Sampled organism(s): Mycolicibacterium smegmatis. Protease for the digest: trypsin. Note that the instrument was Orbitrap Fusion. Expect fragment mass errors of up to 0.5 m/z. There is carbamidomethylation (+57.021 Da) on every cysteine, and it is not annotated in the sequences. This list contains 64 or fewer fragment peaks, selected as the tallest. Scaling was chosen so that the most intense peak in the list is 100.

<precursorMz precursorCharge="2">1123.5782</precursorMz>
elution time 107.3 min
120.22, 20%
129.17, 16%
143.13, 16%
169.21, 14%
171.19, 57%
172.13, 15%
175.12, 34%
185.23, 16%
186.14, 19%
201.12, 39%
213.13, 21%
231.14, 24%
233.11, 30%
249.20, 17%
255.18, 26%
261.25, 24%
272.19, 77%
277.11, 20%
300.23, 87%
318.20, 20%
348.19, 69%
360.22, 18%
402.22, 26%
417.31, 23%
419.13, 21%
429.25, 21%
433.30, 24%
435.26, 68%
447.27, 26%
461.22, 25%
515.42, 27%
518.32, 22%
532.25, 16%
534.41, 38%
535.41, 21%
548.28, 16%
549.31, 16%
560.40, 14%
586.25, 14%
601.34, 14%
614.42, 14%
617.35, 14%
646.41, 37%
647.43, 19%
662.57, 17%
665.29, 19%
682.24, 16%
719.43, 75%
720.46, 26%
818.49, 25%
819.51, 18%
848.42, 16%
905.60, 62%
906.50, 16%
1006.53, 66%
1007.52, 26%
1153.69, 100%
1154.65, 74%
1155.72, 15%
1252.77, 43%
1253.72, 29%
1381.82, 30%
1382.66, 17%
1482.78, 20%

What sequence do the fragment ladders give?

Since the precursor at m/z 1123.5782 has charge 2+, its neutral mass is 2245.142 Da.

Series: y; read from: C-terminus; start: water plus a proton (19.018):
y1 175.12: +156.10 = R
y3 435.26: +260.14 = a gap that may be E + M, or F + L/I, or L/I + M(+15.99), or P + Y (this step gives no order)
y4 534.41: +99.15 = V
y6 719.43: +185.02 = a gap that may be A + N, or G + K/Q (this step gives no order)
y7 818.49: +99.06 = V
y8 905.60: +87.11 = S
y9 1006.53: +100.93 = T
y10 1153.69: +147.16 = F
y11 1252.77: +99.08 = V
y12 1381.82: +129.05 = E
y13 1482.78: +100.96 = T
Going from the last y ion to the whole peptide (MH+): 763.37 = a gap of unknown composition

b ions: N-terminus first, starting mass one proton (1.007):
b2 171.19: +170.18 = a gap that may be A + V, or G + L/I (this step gives no order)
b3 300.23: +129.04 = E
b4 447.27: +147.04 = F
b5 560.40: +113.13 = L/I
b6 617.35: +56.95 = G

b 617.35 plus y 1482.78 differs from the neutral mass plus two protons by 147.03 = F

Sequence with mass gaps: (170.18 Da)EFLGFTEVFTSV(185.02 Da)V(260.14 Da)R. Any L could be I.

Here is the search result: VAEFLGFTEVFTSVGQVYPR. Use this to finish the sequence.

170.18 Da is VA, whose residues add up to 170.106.
185.02 Da is GQ, whose residues add up to 185.080.
260.14 Da is YP, whose residues add up to 260.116.
Its calculated mass is 2245.142 Da, and the precursor gives 2245.142.

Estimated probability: 0.99
Fragment annotation:
120.22,F immonium
143.13,a2+
171.19,b2+
175.12,y1+
255.18,y2-NH3+
272.19,y2+ or a3+
300.23,b3+
417.31,y3-H2O+
429.25,b4-H2O+
435.26,y3+
447.27,b4+
534.41,y4+
560.40,b5+
617.35,b6+
719.43,y6+
720.46,y6+ iso1
818.49,y7+
905.60,y8+
906.50,y8+ iso1
1006.53,y9+
1007.52,y9+ iso1
1153.69,y10+
1154.65,y10+ iso1
1252.77,y11+
1253.72,y11+ iso1
1381.82,y12+
1382.66,y12+ iso1
1482.78,y13+